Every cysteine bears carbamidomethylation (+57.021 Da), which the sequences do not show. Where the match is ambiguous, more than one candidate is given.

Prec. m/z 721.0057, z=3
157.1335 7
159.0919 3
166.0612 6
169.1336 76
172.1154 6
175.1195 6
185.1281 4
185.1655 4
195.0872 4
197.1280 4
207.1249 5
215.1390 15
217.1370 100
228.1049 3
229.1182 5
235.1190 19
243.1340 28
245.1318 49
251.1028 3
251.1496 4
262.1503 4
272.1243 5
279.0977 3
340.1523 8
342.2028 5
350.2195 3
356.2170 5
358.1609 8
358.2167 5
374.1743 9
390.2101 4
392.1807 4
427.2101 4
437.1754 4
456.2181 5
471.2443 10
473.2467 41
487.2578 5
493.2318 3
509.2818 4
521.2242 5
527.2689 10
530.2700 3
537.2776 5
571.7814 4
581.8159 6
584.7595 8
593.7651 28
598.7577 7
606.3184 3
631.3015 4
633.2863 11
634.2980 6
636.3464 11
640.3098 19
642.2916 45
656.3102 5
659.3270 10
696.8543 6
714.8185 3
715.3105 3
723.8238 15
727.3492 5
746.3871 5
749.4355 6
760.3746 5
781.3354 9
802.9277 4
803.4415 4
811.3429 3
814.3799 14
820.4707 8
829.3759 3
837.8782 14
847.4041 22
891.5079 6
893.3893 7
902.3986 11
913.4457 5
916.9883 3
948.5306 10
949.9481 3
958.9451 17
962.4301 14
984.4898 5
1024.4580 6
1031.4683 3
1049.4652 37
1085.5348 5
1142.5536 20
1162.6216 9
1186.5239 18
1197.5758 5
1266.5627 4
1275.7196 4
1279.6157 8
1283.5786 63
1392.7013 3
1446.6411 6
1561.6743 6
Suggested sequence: IMLEIDYPHSDSTWPNSR (high)
Calculated mass: 2159.9946 Da | Precursor mass error: +0.3 ppm | Bond coverage: 16 of 17 | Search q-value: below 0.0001 | Species: Frankia alni | Order not fixed by the main ion series: P15-N16
Annotated peaks: 217.14 -> a2, 1283.58 -> y11, 245.13 -> b2, 642.29 -> y11^2, 473.25 -> y4, 1049.47 -> y9, 243.13 -> LE internal, 593.77 -> y10^2, 847.40 -> y7, 235.12 -> PH internal, 1186.52 -> y10, 958.95 -> y16^2, 723.82 -> y12^2, 215.14 -> LE-CO internal, 962.43 -> y8, 837.88 -> y14^2, 902.40 -> y15^2, 633.29 -> y11-H2O^2, 659.33 -> y5, 471.24 -> LEID internal, 781.34 -> y13^2, 374.17 -> MLE internal, 584.76 -> y10-H2O^2, 358.16 -> EID internal, 340.15 -> EID-H2O internal, 893.39 -> y15-H2O^2, 175.12 -> y1, 1446.64 -> y12, 1561.67 -> y13, 1024.46 -> y17^2, 358.22 -> b3, 760.37 -> y6, 521.22 -> EIDY internal, 456.22 -> y4-NH3, 207.12 -> PH-CO internal, 487.26 -> b4, 356.22 -> LEI internal, 229.12 -> ID internal, 262.15 -> y2, 392.18 -> IDY internal, 1266.56 -> y11-NH3, 437.18 -> PHSD internal, 159.09 -> immonium W, 714.82 -> y12-H2O^2, 251.10 -> DY-CO internal, 715.31 -> y12-NH3^2, 279.10 -> DY internal

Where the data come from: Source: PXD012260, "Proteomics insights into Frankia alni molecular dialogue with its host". The sample material stems from Frankia alni ACN14a. Sample details: strain: ACN14a. Peptides were produced with trypsin as the protease. The data come from Q Exactive.